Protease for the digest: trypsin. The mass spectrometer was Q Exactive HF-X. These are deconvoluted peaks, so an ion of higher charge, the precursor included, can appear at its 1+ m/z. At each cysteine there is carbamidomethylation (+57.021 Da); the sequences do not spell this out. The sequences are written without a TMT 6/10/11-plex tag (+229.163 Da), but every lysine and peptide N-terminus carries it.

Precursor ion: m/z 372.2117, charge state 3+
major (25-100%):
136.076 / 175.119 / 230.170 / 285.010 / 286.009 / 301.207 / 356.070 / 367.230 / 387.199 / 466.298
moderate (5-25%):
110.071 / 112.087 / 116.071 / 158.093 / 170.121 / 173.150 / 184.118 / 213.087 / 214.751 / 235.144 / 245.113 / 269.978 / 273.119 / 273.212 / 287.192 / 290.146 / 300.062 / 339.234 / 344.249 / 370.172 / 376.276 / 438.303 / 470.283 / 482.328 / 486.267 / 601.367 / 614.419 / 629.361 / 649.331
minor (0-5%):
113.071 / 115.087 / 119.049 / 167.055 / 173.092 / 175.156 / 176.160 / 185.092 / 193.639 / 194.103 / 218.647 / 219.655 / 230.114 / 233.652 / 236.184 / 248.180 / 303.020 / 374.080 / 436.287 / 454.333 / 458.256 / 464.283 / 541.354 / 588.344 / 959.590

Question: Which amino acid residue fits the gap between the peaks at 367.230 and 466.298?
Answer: Gap of 99.068 observed, consistent with residue mass 99.068 for valine (V).

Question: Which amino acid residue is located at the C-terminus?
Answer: R, that is, arginine.

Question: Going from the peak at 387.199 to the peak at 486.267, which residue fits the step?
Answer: Observed 99.068, residue mass 99.068, matched to valine (V).

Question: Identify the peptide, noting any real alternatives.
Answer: HVYVPDR, 98%

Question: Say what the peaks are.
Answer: y1 +R = 175.119, y2 +D = 290.146, y3 +P = 387.199, y3^2+ = 194.103, y4 +V = 486.267, y5 +Y = 649.331, b1 +H = 367.230, b1^2+ = 184.118, b2 +V = 466.298, b2^2+ = 233.652, b3 +Y = 629.361, y1-17 = 158.093, y2-17 = 273.119, y3-17 = 370.172, a1 = 339.234, a2 = 438.303, a3 = 601.367, internal PD-28 = 185.092, internal PD = 213.087, imm. H = 110.071, imm. R-17 = 112.087, imm. Y = 136.076, intact tag = 230.170

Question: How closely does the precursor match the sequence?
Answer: Since the calculated m/z is 372.2117, the error works out to -0.1 ppm.

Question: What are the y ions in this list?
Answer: y1, y2, y3, y4 and y5.